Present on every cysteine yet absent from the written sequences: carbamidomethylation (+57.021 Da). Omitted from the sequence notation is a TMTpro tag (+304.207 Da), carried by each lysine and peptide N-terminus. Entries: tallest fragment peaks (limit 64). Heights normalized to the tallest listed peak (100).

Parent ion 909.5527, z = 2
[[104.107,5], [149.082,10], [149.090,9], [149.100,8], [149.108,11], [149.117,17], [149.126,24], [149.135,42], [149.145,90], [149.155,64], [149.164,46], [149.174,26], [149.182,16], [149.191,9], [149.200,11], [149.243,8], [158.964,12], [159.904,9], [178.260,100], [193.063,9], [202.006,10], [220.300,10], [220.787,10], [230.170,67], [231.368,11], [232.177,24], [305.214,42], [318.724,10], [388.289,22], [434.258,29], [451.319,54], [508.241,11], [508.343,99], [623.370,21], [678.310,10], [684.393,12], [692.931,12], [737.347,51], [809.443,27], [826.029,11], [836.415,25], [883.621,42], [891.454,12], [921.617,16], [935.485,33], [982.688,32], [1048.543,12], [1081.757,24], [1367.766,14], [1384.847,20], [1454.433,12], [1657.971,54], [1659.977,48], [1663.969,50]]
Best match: EGMDVVKK (0.99)
Mods: only the fixed ones | Theoretical neutral mass: 1817.0902 Da | Share of listed intensity explained: 27% | Bond coverage: 5 of 7 | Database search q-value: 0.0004 | Source protein: Peptidyl-prolyl cis-trans isomerase F, mitochondrial (Ppif, Q99KR7) | Species: Mus musculus | Neutral mass: 1817.091 Da | Order taken from the database: G2-D4
Peaks accounted for: 305.21 (whole tag); 434.26 (b1); 451.32 (y1); 684.39 (b7 2+); 692.93 (y7 2+); 737.35 (b4); 836.42 (b5); 883.62 (y2); 935.49 (b6); 982.69 (y3); 1081.76 (y4); 1367.77 (b7); 1384.85 (y7)

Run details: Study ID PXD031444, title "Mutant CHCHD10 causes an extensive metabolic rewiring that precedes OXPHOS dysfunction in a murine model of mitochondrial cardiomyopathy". The origin of the sample is Mus musculus. The sample: material: heart. Proteolysis was carried out with trypsin. MS2 spectra: HCD, acquired on Orbitrap Fusion Lumos.